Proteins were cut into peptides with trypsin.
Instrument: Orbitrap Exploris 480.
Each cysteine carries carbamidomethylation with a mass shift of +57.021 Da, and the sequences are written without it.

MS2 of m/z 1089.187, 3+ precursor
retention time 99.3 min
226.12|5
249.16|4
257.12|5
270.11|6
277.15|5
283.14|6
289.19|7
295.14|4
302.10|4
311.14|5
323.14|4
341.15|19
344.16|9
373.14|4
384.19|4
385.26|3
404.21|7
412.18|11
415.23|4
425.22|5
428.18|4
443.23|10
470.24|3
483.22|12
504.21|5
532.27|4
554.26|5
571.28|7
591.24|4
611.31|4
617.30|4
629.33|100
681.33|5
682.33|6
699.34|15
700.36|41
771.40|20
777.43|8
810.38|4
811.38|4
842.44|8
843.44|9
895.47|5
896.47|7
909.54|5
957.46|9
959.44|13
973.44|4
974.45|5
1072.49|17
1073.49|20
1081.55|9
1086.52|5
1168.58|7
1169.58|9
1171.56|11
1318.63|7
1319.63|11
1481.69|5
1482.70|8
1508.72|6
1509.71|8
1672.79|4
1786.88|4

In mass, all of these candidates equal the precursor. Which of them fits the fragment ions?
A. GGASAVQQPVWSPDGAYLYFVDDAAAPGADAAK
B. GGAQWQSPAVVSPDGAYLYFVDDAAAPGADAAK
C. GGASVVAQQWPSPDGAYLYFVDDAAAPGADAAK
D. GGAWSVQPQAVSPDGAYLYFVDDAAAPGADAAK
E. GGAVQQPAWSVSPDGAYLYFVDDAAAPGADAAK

Option A: GGASAVQQPVWSPDGAYLYFVDDAAAPGADAAK. The counts of b and y ions that match are 20 for A, 16 for B, 15 for C, 15 for D and 15 for E.

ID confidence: near certain, 98%
Peak labels:
289.19,y3
404.21,y4
532.27,y6
629.33,y7
700.36,y8
771.40,y9
842.44,y10
957.46,y11
1072.49,y12
1171.56,y13
1318.63,y14
1481.69,y15
344.16,b5
443.23,b6
571.28,b7
699.34,b8
895.47,b10
1081.55,b11
1168.58,b12
1508.72,b16
611.31,y7-18
425.22,b6-18
554.26,b7-17
681.33,b8-18
415.23,a6
226.12,int QP
249.16,int YL-28
257.12,int QQ
270.11,int PDG
277.15,int YL
283.14,int YF-28
302.10,int DDA
311.14,int YF
341.15,int PDGA
373.14,int DDAA
412.18,int PGADA
470.24,int PVWS
483.22,int PGADAA
504.21,int PDGAY
617.30,int PDGAYL
843.44,y10 isotope
1073.49,y12 isotope
1169.58,b12 isotope
1319.63,y14 isotope
1482.70,y15 isotope